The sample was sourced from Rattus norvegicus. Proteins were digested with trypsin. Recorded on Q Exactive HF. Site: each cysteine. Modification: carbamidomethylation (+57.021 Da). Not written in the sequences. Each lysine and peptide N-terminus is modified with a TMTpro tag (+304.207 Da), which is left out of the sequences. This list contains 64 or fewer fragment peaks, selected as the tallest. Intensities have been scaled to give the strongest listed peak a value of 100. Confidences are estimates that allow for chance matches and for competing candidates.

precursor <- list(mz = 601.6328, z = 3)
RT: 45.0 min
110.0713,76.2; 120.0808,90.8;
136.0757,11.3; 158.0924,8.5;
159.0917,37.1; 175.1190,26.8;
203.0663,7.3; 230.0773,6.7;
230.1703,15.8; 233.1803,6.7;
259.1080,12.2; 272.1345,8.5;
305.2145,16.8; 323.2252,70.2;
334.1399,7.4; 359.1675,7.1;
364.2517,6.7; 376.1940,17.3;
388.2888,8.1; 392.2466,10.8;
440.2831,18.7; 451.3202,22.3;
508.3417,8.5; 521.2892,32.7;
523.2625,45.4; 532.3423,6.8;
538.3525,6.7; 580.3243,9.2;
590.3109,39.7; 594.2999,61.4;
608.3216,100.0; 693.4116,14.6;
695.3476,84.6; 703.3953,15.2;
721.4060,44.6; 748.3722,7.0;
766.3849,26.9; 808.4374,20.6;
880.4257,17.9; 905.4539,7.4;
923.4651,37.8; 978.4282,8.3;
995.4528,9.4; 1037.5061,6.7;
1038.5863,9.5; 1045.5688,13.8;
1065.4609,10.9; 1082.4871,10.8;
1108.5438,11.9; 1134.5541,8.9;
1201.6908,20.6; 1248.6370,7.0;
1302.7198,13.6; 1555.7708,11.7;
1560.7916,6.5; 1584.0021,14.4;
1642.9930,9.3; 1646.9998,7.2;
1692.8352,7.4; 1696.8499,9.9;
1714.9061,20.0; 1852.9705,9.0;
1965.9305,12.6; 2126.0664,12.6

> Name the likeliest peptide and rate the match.
- SESLSDNATAFSNR [almost certain, 99%]

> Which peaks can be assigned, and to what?
| m/z | ion |
|---|---|
| 608.3216 | b3 |
| 120.0808 | imm(F) |
| 695.3476 | y6 |
| 594.2999 | y5 |
| 523.2625 | y4 |
| 721.4060 | b4 |
| 590.3109 | b3-H2O |
| 923.4651 | b6 |
| 521.2892 | b2 |
| 766.3849 | y7 |
| 175.1190 | y1 |
| 808.4374 | b5 |
| 880.4257 | y8 |
| 376.1940 | y3 |
| 305.2145 | whole tag |
| 703.3953 | b4-H2O |
| 693.4116 | a4 |
| 1108.5438 | b8 |
| 1065.4609 | y10-NH3 |
| 1082.4871 | y10 |
| 392.2466 | b1 |
| 995.4528 | y9 |
| 580.3243 | a3 |
| 158.0924 | y1-NH3 |
| 272.1345 | y2-NH3 |
| 978.4282 | y9-NH3 |
| 905.4539 | b6-H2O |
| 203.0663 | internal SD |
| 359.1675 | y3-NH3 |
| 748.3722 | y7-H2O |
| 1037.5061 | b7 |
| 230.0773 | internal DN |
| 364.2517 | a1 |

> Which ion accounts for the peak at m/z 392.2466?
m/z 392.2466 is labelled b1, which refers to the first residue (S), charge 1+.